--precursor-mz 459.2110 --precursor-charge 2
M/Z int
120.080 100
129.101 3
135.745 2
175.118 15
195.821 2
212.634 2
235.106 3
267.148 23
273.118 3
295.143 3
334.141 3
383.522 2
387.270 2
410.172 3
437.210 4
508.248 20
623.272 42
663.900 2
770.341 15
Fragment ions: imm(F) 120.080 | y1 175.118 | a2 267.148 | y2-NH3 273.118 | b2 295.143 | b3 410.172 | y3 437.210 | y4 508.248 | y5 623.272 | y6 770.341
Sequence: FFDAFDR [99%]
Mods: none
Elemental formula: C44H56N10O12
Precursor error: -0.5 ppm
Protein: EF-hand domain-containing protein (pat-10, G5EF37)
Location: 23-29
Organism: Caenorhabditis elegans
Observed mass: 916.407 Da
Order taken from the database: F5-D6

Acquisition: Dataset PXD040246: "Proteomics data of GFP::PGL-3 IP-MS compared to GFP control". The analysed material came from Caenorhabditis elegans. Protein digestion was performed with trypsin. The spectra come from Orbitrap Exploris 480, and fragmentation was by HCD.